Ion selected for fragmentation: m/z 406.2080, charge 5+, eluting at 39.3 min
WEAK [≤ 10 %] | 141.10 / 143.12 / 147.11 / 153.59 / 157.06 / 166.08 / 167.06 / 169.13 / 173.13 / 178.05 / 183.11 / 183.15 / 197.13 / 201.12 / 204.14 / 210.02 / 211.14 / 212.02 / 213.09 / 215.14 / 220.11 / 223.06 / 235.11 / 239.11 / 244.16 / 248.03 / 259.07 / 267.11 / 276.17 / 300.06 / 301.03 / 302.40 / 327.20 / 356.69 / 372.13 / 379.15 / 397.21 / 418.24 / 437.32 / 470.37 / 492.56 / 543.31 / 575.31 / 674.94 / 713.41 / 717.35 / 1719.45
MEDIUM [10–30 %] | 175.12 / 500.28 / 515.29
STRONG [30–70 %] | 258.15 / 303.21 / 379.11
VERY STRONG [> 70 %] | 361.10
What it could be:
* FKELNEAHEVLSDPDKR	0.90
Modified residues: none | Chemical formula: C88H139N25O30 | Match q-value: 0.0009 | Protein match: Chaperone protein DnaJ (dnaJ, A0A0K2GHP4) | Protein positions: 51-67 | Neutral mass: 2026.004 Da
Ion assignments: y1 +R = 175.12 | y2 +K = 303.21 | y3 +D = 418.24 | y4 +P = 515.29 | y4^2 = 258.15 | y6 +SD = 717.35 | b2 +FK = 276.17 | b4-18 = 500.28

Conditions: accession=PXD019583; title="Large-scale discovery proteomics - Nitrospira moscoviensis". Species of origin: Nitrospira moscoviensis. Sample details: run type: fraction series; strain: M-1; genome: NZ_CP011801.1; material: cells; medium: NOB mineral salts medium with nitrite; setting: membrane bioreactor, steady state; extract: soluble protein fraction, high pH reversed-phase fractionated; fraction: high pH fraction 3. The peptides result from digestion with trypsin. Recorded on Q Exactive.